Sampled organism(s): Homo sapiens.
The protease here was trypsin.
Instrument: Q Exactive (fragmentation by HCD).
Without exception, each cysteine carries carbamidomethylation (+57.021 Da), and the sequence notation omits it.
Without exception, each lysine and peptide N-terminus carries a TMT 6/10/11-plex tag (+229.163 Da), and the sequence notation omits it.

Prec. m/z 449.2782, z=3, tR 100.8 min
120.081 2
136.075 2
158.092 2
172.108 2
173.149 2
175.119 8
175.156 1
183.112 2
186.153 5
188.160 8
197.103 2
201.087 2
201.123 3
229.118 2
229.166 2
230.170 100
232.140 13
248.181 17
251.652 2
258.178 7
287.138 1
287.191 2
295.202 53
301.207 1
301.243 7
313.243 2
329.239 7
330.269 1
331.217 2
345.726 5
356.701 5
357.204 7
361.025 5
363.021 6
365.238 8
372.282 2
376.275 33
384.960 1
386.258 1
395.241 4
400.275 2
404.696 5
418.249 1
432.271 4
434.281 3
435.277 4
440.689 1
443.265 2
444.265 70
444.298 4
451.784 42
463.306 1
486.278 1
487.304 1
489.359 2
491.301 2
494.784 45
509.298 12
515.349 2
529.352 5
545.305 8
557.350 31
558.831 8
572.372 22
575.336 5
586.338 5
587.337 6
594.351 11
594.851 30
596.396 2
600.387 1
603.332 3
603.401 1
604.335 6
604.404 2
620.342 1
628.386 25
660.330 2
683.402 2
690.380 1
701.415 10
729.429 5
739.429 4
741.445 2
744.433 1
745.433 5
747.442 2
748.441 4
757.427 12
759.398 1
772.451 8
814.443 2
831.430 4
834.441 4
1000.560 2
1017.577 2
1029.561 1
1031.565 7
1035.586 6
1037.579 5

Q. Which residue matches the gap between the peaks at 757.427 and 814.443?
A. The gap amounts to 57.016; the matching residue is glycine (G) at residue mass 57.021.

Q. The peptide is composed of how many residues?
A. 8 residues.

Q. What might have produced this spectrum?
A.
1) VDIAEGRK	99%

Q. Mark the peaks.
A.
  376.275 y_1
  295.202 y_3 2+
  395.241 y_5 2+
  451.784 y_6 2+
  509.298 y_7 2+
  329.239 b_1
  444.265 b_2
  557.350 b_3
  628.386 b_4
  757.427 b_5
  814.443 b_6
  515.349 y_2-NH3
  258.178 y_2-NH3 2+
  572.372 y_3-NH3
  701.415 y_4-NH3
  772.451 y_5-NH3
  1000.560 y_7-NH3
  301.243 a_1
  529.352 a_3
  600.387 a_4
  729.429 a_5
  201.087 int AE
  201.123 int DI-CO
  229.118 int DI
  230.170 intact tag

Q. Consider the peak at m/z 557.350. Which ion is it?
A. Peak at m/z 557.350, assigned b_3: the first 3 residues (VDI), charge 1+.